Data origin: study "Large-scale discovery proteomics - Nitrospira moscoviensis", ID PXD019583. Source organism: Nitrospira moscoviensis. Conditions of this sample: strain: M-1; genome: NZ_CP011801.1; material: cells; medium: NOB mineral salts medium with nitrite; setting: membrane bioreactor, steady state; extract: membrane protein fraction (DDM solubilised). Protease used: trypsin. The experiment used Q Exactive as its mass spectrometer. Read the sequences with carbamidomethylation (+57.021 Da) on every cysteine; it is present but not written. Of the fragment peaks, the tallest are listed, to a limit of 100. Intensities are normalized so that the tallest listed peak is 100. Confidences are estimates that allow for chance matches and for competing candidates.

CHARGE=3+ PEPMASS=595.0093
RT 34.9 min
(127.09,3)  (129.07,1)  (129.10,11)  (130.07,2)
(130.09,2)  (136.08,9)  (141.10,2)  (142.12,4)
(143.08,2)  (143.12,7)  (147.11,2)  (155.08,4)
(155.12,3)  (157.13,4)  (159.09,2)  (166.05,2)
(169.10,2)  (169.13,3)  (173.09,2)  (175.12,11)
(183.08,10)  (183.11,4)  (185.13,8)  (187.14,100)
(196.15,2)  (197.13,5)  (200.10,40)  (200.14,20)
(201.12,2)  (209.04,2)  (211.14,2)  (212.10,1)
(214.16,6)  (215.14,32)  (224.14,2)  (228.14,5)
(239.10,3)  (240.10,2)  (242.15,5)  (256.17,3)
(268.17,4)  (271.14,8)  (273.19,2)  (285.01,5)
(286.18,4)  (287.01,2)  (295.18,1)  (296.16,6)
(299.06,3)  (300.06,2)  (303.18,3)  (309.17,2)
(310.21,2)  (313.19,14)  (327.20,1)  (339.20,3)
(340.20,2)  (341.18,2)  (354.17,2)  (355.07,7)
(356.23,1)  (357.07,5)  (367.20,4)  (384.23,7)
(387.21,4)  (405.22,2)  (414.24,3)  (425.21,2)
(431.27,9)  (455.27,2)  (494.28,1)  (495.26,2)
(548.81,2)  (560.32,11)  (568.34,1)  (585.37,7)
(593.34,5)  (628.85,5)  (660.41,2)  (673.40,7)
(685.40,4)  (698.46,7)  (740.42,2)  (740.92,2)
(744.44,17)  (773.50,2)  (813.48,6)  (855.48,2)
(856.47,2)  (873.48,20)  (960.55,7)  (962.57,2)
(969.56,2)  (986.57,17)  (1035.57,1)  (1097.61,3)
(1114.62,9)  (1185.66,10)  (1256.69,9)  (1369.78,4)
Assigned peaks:
175.12: y1 +R
303.18: y2 +Q
431.27: y3 +K
560.32: y4 +E
673.40: y5 +I
744.44: y6 +A
873.48: y7 +E
986.57: y8 +L
1114.62: y9 +Q
1185.66: y10 +A
593.34: y10^2
1256.69: y11 +A
628.85: y11^2
1369.78: y12 +L
685.40: y12^2
215.14: b2 +TL
286.18: b3 +A
414.24: b4 +Q
855.48: y7-18
1097.61: y9-17
548.81: y9-18^2
740.42: y13-18^2
197.13: b2-18
268.17: b3-18
187.14: a2
143.08: internal AA
157.13: internal LA-28
185.13: internal LA
200.10: internal AQ
214.16: internal QL-28
242.15: internal QL
256.17: internal LAA
271.14: internal AAQ
313.19: internal LAQ
384.23: internal AQLA
740.92: y13-18^2 iso1
Best match: TLAQLAAQLEAIEKQR [very strong]
Mods: none
Precursor error: +3.4 ppm
Explained intensity: 64%
Backbone bonds with an ion: 14 of 15
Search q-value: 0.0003
Species: Nitrospira moscoviensis
Precursor neutral mass: 1782.006 Da
Residues the ladder does not order: T1-L2